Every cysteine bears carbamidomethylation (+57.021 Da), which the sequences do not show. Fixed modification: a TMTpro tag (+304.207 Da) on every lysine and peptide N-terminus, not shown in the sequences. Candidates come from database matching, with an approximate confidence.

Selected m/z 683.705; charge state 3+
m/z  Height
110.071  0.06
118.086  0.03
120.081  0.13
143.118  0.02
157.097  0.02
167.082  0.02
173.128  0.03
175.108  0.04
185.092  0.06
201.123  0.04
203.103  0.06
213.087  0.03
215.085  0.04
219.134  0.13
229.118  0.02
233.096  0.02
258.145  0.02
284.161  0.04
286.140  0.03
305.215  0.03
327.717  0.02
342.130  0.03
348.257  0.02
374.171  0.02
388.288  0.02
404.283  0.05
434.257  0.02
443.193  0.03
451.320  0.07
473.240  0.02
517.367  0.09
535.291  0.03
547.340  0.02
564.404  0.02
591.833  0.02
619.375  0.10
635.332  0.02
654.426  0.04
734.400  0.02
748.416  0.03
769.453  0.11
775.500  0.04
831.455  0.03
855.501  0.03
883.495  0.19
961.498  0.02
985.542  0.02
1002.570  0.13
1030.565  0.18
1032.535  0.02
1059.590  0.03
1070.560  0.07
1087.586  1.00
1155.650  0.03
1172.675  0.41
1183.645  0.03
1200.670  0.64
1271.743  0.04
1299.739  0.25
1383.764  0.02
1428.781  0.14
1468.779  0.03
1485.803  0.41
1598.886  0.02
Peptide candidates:
  VIHDNFGIVEGLMTTV, probability 99%
Chemical formula: C86[13C]7H150N20[15N]2O27S; Matched intensity: 85%; Termini: one end was not made by the enzyme; Stretches of unproven order: M13-T14
Ions assigned:
b7	1087.586
b8	1200.670
b11	1485.803
a8	1172.675
b9	1299.739
b5	883.495
b6	1030.565
b10	1428.781
imm. F	120.081
y2	219.134
a6	1002.570
b4	769.453
b2	517.367
b7-NH3	1070.560
int(TT)	203.103
imm. H	110.071
int(TT-H2O)	185.092
b1	404.283
y2-H2O	201.123
int(TT-CO)	175.108
a9	1271.743
int(MT-H2O)	215.085
b3	654.426
int(VEG)	286.140
b7-H2O²⁺	535.291
b11-NH3	1468.779
a5	855.501
intact tag	305.215
b8-NH3	1183.645
a7	1059.590
y1	118.086
b3²⁺	327.717
b12	1598.886
int(MT)	233.096
b8-H2O²⁺	591.833
b11-H2O²⁺	734.400
int(VE)	229.118

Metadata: The sample analysed here came from Rattus norvegicus. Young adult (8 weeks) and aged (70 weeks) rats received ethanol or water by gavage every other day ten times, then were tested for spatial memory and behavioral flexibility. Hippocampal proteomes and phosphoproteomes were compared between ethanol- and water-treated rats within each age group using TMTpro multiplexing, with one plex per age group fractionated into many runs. Conditions of this sample: material: hippocampus; time: young adult (8 weeks old at start); tmt mix: ethanol gavage and water gavage rats; fraction: 6. Protein digestion was performed with trypsin. Run on Q Exactive HF.